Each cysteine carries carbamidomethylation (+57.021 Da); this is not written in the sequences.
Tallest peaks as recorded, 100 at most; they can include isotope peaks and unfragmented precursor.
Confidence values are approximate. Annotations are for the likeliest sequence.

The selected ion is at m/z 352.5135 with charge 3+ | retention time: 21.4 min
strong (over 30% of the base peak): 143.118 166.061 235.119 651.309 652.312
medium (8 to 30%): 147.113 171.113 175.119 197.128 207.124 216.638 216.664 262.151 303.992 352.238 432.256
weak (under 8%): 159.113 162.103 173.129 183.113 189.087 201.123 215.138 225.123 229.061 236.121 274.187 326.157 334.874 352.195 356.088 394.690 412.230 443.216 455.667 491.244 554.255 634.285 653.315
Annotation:
ion	m/z
a2	143.118
b2	171.113
y1	175.119
internal-VP	197.128
internal-PH-CO	207.124
internal-PH	235.119
internal-PH+i	236.121
y2	262.151
y5^2	326.157
y6^2	394.690
y7^2	443.216
y4	554.255
y5-NH3	634.285
y5	651.309
y5+i	652.312
y5+2i	653.315
Likeliest peptide: AVPHPYESR, near certain
Mods: none | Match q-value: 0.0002 | Protein: Ataxin 1 (ATXN1, A0A3Q1M331) | Taxon: Bos taurus

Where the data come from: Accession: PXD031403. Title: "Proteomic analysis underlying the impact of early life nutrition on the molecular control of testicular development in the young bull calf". The specimen is from Bos taurus. Experimental condition: material: testes parenchyma. Proteolysis was carried out with trypsin. Note that the data were acquired on Q Exactive with HCD fragmentation.